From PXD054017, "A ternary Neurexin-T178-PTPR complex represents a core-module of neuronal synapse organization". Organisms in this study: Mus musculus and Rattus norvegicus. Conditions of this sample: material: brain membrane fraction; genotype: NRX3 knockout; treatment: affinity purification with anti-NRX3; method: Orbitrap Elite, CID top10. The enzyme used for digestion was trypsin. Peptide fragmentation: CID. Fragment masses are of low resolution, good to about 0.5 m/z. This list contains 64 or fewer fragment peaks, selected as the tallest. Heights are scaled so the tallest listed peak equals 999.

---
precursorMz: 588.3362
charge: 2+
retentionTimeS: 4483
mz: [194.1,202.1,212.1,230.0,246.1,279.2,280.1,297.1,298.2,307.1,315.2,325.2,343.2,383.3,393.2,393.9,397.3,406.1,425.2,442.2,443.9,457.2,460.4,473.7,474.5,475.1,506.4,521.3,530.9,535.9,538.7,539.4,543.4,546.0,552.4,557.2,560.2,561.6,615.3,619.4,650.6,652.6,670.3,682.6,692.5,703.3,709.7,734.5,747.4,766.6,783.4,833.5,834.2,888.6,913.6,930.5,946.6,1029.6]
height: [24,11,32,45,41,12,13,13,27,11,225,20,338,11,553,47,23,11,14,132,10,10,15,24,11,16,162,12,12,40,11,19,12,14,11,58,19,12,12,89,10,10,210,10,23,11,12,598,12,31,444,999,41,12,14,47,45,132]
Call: (fo)-SNIVDLLFVK - 65%; alternatively S(fo)NIVDLLFVK - 20%
The peaks do not settle the modification site.
Neutral mass: 1174.658 Da
Assignments for the first candidate:
  833.5 y7
  734.5 y6
  393.2 y3
  783.4 b7
  343.2 b3
  315.2 a3
  670.3 b6
  506.4 y4
  442.2 b4
  1029.6 b9
  619.4 y5
  557.2 b5
  930.5 b8
  230.0 b2
  946.6 y8
  246.1 y2
  212.1 b2-18
  473.7 y8^2